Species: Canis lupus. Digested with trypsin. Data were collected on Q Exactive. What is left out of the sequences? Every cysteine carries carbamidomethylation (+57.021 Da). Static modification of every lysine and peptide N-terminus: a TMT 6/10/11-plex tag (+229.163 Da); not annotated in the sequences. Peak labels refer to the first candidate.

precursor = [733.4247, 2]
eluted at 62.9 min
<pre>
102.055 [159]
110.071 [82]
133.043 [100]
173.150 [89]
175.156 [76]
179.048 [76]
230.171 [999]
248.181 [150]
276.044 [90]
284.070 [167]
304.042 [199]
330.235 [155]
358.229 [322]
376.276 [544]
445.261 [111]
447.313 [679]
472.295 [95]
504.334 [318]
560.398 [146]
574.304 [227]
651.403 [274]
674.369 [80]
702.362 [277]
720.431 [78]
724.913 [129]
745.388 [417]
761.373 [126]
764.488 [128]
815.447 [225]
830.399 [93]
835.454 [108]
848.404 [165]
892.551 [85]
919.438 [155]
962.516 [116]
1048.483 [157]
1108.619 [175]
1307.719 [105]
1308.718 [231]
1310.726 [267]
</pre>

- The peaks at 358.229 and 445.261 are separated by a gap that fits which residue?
  Measured gap 87.032 versus residue mass 87.032: a match to serine (S).

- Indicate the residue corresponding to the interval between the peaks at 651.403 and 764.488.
  The residue matching the gap of 113.085 is leucine or isoleucine (L/I), residue mass 113.084.

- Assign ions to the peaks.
  102.055: imm E
230.171: cleaved tag
330.235: a1
358.229: b1
376.276: y1
445.261: b2
447.313: y2
504.334: y3
574.304: b3
651.403: y4
674.369: a4
702.362: b4
724.913: prec-NH3++
764.488: y5
815.447: b5
892.551: y6
962.516: b6
1108.619: y8

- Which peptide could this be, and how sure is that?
    QSEQLFGAK, probability 0.99